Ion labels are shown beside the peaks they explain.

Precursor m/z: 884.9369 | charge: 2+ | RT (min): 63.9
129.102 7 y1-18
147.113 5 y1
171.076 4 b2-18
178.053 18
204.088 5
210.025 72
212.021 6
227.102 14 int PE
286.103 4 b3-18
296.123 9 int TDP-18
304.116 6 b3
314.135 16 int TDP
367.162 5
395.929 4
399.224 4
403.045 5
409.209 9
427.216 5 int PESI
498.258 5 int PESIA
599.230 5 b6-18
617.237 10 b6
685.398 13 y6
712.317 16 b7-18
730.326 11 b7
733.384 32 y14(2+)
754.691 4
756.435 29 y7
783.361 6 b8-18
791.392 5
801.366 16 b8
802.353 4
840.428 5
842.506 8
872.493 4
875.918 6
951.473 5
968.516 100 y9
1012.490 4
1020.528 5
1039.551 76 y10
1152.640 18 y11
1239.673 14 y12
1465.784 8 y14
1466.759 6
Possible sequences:
1. STDPESIAPDAPRPTSK (99%)
Modified residues: none
Elemental formula: C74H121N21O29
Calculated mass: 1767.8639 Da
Mass error: -2.6 ppm
Matched intensity: 70%
Order taken from the database: S1-D3, P4-E5, P9-D10, P12-S16

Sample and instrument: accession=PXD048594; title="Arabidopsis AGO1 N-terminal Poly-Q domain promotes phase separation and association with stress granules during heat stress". Organism(s): Arabidopsis thaliana. Sample conditions: material: seedlings, GFP immunoprecipitate. Enzyme: trypsin. Which instrument? Q Exactive Plus.